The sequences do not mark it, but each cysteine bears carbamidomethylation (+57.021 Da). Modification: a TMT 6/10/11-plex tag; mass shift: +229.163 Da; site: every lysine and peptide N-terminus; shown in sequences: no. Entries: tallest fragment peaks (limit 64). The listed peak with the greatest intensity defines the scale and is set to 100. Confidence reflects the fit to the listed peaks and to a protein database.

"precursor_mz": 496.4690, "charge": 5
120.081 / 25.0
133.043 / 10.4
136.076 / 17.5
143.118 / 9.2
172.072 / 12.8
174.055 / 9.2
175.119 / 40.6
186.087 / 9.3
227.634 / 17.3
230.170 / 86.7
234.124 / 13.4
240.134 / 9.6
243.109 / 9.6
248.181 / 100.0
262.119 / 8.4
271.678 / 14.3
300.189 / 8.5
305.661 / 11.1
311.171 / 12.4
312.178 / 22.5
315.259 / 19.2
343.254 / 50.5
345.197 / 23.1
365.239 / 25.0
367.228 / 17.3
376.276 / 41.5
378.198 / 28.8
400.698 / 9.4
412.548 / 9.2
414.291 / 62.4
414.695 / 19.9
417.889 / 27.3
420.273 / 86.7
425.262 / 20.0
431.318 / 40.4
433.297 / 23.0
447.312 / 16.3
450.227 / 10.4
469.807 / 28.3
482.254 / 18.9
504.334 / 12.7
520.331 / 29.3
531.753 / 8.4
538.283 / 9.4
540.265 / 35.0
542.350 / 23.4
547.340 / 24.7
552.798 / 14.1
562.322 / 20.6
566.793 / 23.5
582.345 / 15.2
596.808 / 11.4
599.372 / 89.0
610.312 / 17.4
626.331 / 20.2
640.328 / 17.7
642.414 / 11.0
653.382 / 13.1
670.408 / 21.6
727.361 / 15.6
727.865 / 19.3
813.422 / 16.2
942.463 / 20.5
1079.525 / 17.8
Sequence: IAQGAANGINFLHENHHIHR (99%)
Precursor error: +3.8 ppm
Cleavages seen: 14 of 19
Taxon: Homo sapiens
Order taken from the database: A6-I9, N10-F11, N15-H16
Assigned peaks:
- immonium F, 120.081
- y1, 175.119
- cleaved tag, 230.170
- ANG internal, 243.109
- y2, 312.178
- a1, 315.259
- b1, 343.254
- b2, 414.291
- y3, 425.262
- y8-NH3++, 531.753
- y8++, 540.265
- b3, 542.350
- y4, 562.322
- b4-NH3, 582.345
- y9++, 596.808
- b4, 599.372
- a5, 642.414
- b5-NH3, 653.382
- b5, 670.408
- y11++, 727.361
- y11++ M+1, 727.865
- y6, 813.422
- y7, 942.463
- y8, 1079.525

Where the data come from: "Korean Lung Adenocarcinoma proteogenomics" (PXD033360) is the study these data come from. The material is from Homo sapiens. The sample: material: lung tissue; clinical group: never-smoker lung adenocarcinoma without EGFR or ALK alteration; extract: tryptic peptides, high-pH reversed-phase fraction, global proteome; fraction: 3. The digestion used trypsin. Fragmentation was carried out by HCD, with Q Exactive as the instrument.